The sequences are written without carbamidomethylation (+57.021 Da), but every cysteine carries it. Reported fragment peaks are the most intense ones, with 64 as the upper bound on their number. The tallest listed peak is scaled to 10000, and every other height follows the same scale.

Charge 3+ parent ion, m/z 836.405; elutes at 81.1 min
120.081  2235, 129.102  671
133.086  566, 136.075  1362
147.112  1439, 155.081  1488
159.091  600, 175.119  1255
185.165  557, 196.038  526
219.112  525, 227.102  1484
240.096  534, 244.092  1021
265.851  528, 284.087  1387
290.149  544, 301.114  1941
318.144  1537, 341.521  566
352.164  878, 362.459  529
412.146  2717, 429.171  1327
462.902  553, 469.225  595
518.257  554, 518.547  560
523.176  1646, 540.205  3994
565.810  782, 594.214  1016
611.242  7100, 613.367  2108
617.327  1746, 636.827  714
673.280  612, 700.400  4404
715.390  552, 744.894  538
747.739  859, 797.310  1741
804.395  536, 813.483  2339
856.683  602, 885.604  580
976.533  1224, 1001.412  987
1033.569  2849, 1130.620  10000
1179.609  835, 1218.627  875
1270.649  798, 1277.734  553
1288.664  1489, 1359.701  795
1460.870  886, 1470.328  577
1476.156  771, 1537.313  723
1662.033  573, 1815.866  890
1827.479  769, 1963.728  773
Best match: [Gln->pyro-Glu]-QGDQQAWFGFAGTPGYLSPEVLR - 99%
Modified residues: cyclisation to pyroglutamate on the N-terminus; Matched intensity: 67%; Precursor neutral mass: 2506.193 Da; Order not shown by the fragments: Q1-D3, W7-G9, F10-T13, G15-Y16, P19-L22
Peak identities: 175.119 -> y1 | 613.367 -> y5 | 700.400 -> y6 | 813.483 -> y7 | 1033.569 -> y9 | 1130.620 -> y10 | 565.810 -> y10 2+ | 284.087 -> b3 | 412.146 -> b4 | 540.205 -> b5 | 611.242 -> b6 | 1001.412 -> b9 | 744.894 -> y14-H2O 2+ | 523.176 -> b5-NH3 | 594.214 -> b6-NH3 | 155.081 -> internal-PG | 219.112 -> internal-FA | 227.102 -> internal-PE | 244.092 -> internal-DQ | 301.114 -> internal-GDQ | 318.144 -> internal-PGY | 352.164 -> internal-FGF | 429.171 -> internal-GDQQ | 518.257 -> internal-PGYLS | 120.081 -> F immonium | 136.075 -> Y immonium | 159.091 -> W immonium

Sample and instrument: The sample is from Homo sapiens. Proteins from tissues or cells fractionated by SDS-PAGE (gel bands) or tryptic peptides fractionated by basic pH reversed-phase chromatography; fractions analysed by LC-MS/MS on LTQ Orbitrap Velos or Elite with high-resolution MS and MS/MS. Experimental condition: clinical group: histologically normal; time: adult; material: B cells; extract: basic reversed-phase peptide fractionation; method: basic reversed-phase fractionation, LTQ Orbitrap Elite; fraction: 02. Fragmentation was done with HCD.